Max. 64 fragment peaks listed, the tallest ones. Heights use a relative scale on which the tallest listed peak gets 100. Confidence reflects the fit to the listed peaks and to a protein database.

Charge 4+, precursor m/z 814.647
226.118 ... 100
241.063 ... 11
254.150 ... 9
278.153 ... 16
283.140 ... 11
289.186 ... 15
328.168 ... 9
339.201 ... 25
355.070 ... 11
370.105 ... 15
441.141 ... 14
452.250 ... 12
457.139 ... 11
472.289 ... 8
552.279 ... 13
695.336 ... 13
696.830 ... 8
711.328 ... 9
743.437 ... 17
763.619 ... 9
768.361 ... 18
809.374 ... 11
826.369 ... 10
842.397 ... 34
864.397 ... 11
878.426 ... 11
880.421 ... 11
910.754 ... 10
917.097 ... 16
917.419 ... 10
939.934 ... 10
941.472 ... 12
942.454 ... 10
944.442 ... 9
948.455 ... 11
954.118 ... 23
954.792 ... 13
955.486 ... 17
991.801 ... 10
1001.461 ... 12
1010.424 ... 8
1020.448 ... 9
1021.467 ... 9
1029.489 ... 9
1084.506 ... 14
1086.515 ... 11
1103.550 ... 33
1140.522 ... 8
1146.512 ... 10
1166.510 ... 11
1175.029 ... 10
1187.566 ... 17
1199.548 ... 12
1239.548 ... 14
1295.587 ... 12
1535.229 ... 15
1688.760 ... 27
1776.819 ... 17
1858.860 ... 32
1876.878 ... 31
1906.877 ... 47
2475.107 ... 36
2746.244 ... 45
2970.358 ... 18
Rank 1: GLPQLGTLGAGNHYAEIQVVDEIFNEYAAK, carrying a calcium ion in place of two protons (+37.947 Da) at an undetermined site (possible)
Peak assignments: 289.19 = y3, 339.20 = internal LPQ, 452.25 = y4, 695.34 = y6, 809.37 = b16^2, 842.40 = y7, 954.12 = y26^3, 955.49 = y8, 1020.45 = y17^2, 1086.52 = b21^2, 1199.55 = y10, 1858.86 = b18, 1876.88 = y16, 2970.36 = y27-H2O

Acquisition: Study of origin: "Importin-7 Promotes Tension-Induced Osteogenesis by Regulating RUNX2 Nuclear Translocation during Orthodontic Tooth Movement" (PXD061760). The sample was taken from Rattus norvegicus. The study asks how the nuclear transport receptor importin-7 (IPO7) promotes tension-induced osteogenesis during orthodontic tooth movement. Rat bone marrow mesenchymal stem cells (BMSCs) under cyclic tensile strain were lysed, IPO7 was immunoprecipitated with an IgG control, and the co-precipitated proteins were identified by LC-MS/MS. Experimental condition: material: bone marrow mesenchymal stem cells (lysate); pull-down: anti-IPO7 antibody; extract: immunoprecipitate. Proteolytic enzyme: trypsin. The spectra were recorded on Q Exactive. Where isotope peaks gave a fragment's charge, it was converted to its singly charged m/z.